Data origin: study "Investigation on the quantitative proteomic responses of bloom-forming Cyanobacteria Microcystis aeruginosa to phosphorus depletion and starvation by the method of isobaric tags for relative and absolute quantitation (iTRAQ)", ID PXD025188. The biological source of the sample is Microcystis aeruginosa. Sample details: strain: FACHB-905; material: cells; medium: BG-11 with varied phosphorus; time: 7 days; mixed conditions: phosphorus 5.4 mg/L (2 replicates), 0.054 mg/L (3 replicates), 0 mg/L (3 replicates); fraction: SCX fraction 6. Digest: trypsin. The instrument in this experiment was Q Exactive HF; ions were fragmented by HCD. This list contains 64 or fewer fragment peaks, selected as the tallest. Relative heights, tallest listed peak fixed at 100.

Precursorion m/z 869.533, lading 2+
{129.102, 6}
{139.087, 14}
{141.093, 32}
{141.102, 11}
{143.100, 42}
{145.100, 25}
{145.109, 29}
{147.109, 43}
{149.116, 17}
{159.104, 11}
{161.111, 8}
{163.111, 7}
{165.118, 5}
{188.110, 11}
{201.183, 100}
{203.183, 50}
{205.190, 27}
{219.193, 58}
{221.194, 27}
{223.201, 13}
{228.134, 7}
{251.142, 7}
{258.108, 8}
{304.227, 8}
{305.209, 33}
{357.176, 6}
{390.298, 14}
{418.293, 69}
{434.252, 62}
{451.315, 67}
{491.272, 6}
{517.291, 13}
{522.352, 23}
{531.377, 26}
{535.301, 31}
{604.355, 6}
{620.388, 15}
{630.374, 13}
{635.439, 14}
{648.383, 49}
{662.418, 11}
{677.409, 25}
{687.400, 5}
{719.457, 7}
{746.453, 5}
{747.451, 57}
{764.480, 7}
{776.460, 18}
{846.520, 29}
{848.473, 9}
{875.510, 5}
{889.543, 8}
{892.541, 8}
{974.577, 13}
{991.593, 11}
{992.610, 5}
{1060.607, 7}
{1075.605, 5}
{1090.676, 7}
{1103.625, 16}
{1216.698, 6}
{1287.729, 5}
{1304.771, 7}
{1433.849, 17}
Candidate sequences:
1) [iTRAQ8plex]-ETLVVQELAK[iTRAQ8plex] - near certain
Chemical formula: C64[13C]14H136N18[15N]2O23
Monoisotopic mass: 1737.0498 Da
Bond coverage: 9 of 9
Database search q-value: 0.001
Protein match: Trigger factor (tig, B0JL93)
Residues: 364-373
Order not shown by the fragments: none
Marked peaks: 305.209: intact tag; 357.176: int(VQE); 434.252: b1; 451.315: y1; 517.291: b2-H2O; 522.352: y2; 535.301: b2; 620.388: a3; 630.374: b3-H2O; 635.439: y3; 648.383: b3; 719.457: a4; 747.451: b4; 764.480: y4; 846.520: b5; 875.510: y5-NH3; 892.541: y5; 974.577: b6; 991.593: y6; 1090.676: y7; 1103.625: b7; 1216.698: b8; 1287.729: b9